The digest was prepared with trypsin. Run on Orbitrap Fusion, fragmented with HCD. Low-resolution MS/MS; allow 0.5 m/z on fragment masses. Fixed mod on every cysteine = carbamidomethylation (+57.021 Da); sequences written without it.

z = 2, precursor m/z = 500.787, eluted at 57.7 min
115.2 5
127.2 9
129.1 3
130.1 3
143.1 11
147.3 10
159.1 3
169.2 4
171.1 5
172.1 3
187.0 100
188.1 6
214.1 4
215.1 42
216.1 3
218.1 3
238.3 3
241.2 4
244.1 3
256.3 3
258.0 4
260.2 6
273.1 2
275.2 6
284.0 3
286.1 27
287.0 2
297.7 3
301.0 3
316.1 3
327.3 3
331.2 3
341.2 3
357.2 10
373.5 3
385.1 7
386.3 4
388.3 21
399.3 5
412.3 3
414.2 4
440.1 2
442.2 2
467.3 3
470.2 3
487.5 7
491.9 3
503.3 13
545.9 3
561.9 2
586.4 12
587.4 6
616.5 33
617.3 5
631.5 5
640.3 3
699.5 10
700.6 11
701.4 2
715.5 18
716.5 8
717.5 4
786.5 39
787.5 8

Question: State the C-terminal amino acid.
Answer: Lysine (K)

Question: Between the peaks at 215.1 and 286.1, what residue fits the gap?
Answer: Gap 71.0: alanine (A), residue mass 71.0.

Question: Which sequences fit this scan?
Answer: DVAVIDIGAK - 0.99

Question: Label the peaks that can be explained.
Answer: y1-H2O (129.1) | y1 (147.3) | a2 (187.0) | b2 (215.1) | y2 (218.1) | y3 (275.2) | b3 (286.1) | a4 (357.2) | y4 (388.3) | y5 (503.3) | y6 (616.5) | y6 M+1 (617.3) | y7 (715.5) | y7 M+1 (716.5) | y8 (786.5) | y8 M+1 (787.5)

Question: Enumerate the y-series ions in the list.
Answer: y1, y2, y3, y4, y5, y6, y7 and y8.

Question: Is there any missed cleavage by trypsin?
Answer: Zero.